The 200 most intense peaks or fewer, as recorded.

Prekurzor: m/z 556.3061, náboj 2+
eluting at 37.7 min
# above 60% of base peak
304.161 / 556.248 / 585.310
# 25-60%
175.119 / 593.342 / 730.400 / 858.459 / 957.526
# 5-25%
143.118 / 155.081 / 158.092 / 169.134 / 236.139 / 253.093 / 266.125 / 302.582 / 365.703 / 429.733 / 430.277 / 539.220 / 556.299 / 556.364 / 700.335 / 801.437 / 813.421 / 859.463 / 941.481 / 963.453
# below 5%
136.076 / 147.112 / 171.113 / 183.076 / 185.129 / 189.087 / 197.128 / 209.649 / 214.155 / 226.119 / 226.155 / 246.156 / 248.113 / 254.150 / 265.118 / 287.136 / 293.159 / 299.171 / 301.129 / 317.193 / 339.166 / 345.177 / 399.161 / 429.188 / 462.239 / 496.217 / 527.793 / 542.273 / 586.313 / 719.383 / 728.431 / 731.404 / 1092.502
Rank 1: GPVGAHYLAAR
Match confidence: 99%
Mods: none; Elemental formula: C50H78N16O13; Calculated monoisotopic mass: 1110.5934 Da; Mass error: +3.8 ppm; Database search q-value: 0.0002
Peak identities:
136.08: imm Y
155.08: b2
158.09: y1-NH3
169.13: int(PV-CO)
175.12: y1
185.13: int(LA)
197.13: int(PV)
226.16: a3
236.14: b3-H2O
246.16: y2
254.15: b3
266.13: int(GAH)
293.16: b4-H2O
301.13: int(HY)
317.19: y3
365.70: y6^2
429.19: int(GAHY)
429.73: y8^2
430.28: y4
527.79: y10^2
593.34: y5
730.40: y6
731.40: y6 13C
801.44: y7
858.46: y8
859.46: y8 13C
957.53: y9

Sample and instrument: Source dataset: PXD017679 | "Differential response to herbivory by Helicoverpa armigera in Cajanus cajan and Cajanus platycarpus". Organism: Cajanus cajan. Experimental condition: material: leaf. The protein sample was treated with trypsin for digestion. Source instrument: Q Exactive HF.